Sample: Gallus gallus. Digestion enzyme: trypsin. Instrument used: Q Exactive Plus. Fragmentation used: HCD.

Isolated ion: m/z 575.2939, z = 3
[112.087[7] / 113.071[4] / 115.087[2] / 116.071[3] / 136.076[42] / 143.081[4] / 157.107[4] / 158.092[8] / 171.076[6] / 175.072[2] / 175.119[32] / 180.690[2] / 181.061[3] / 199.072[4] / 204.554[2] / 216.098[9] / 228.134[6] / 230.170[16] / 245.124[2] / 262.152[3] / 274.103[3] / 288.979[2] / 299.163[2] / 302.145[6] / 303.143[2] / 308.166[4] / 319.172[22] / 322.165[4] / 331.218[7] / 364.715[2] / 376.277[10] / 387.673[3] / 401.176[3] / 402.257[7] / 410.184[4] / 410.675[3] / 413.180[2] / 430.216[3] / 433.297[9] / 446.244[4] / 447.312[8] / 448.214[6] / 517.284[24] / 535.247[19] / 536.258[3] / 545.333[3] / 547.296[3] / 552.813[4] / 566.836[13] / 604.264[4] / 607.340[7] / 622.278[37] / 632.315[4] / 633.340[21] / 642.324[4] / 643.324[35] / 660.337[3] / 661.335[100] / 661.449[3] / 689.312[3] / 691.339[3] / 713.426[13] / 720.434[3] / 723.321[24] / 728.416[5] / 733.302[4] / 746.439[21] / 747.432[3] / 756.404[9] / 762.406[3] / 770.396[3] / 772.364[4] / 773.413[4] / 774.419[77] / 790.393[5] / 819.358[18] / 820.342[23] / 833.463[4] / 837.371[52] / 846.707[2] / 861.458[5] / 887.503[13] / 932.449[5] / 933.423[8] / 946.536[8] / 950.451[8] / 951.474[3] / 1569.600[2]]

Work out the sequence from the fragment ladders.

For the precursor at m/z 575.2939 in charge state 3+, the neutral mass is 1722.860 Da.

y ions read from the C-terminal end; the starting point is water plus a proton (19.018):
y1 175.119: +156.101 = R
y2 262.152: +87.033 = S
y3 319.172: +57.020 = G
y4 448.214: +129.042 = E
y5 535.247: +87.033 = S
y6 622.278: +87.031 = S
y7 723.321: +101.043 = T
y8 837.371: +114.050 = N
y9 950.451: +113.080 = L/I
MH+ exceeds the last y ion by 773.42, corresponding to a gap that this step does not resolve

We read the b series from the N-terminus, starting from a proton (1.007):
b1 331.218: +330.211 = T with the terminal +229.16
b2 402.257: +71.039 = A
b3 517.284: +115.027 = D
b5 661.335: +144.051 = possibly G + S (order not shown)
b6 774.419: +113.084 = L/I
b7 887.503: +113.084 = L/I

Combined: (tmt)-TAD<144.051>LLNTSSEGSR. These steps give only the mass of each gap. Read L as L or I.

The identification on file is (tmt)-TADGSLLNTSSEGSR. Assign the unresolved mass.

144.051 = GS (calculated 144.053)
Its calculated mass is 1722.859 Da, and the precursor gives 1722.860.

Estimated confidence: very strong, 99%
Assignments: 661.34 (b5); 774.42 (b6); 837.37 (y8); 622.28 (y6); 643.32 (b5-H2O); 175.12 (y1); 723.32 (y7); 517.28 (b3); 820.34 (y8-NH3); 319.17 (y3); 633.34 (a5); 535.25 (y5); 819.36 (y8-H2O); 230.17 (cleaved tag); 887.50 (b7); 756.40 (b6-H2O); 216.10 (y4-NH3++); 933.42 (y9-NH3); 158.09 (y1-NH3); 950.45 (y9); 402.26 (b2); 331.22 (b1); 112.09 (Imm-R-NH3); 302.15 (y3-NH3); 448.21 (y4); 228.13 (int. LN); 932.45 (y9-H2O); 410.18 (y8-H2O++); 157.11 (y1-H2O); 604.26 (y6-H2O); 262.15 (y2); 410.68 (y8-NH3++); 274.10 (int. SEG); 245.12 (y2-NH3); 175.07 (int. SS)